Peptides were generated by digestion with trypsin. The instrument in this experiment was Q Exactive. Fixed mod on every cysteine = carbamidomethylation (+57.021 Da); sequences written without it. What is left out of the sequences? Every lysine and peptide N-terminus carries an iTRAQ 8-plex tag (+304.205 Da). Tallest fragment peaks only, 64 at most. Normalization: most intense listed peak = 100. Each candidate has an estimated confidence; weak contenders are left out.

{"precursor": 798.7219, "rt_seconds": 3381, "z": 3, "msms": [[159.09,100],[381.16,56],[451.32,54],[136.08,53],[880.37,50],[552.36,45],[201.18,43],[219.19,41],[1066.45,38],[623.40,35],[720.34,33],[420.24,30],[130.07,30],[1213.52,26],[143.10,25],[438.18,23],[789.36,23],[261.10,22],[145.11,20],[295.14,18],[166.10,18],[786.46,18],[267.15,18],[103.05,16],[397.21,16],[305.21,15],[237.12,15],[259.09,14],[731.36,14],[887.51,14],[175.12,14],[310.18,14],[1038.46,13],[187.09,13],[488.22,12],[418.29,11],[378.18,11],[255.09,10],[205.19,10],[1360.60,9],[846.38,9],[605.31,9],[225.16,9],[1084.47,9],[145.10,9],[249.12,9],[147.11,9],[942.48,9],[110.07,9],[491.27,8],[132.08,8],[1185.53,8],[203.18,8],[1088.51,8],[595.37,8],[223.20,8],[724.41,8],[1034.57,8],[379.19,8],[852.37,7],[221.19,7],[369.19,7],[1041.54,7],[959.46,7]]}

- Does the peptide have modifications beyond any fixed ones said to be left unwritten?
  Negative.

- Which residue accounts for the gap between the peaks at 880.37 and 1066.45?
  Spacing 186.08 -> tryptophan (W), residue mass 186.08.

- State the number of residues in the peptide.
  14 residues in total.

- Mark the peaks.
  451.32,y(1)
552.36,y(2)
623.40,y(3)
786.46,y(4)
887.51,y(5)
1034.57,y(6)
420.24,b(1)
491.27,b(2)
720.34,b(4)
880.37,b(5)
1066.45,b(6)
1213.52,b(7)
852.37,a(5)
1038.46,a(6)
1185.53,a(7)
249.12,int. FT
267.15,int. FF-CO
295.14,int. FF
136.08,imm. Y
159.09,imm. W
305.21,tag ion

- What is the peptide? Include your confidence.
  {"DANDCWFFFTYATK": "very high"}

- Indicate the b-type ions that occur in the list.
  b1, b2, b4, b5, b6 and b7.

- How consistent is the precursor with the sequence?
  Calculated m/z 798.7277 implies an error of -7.2 ppm.

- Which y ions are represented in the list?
  y1, y2, y3, y4, y5 and y6.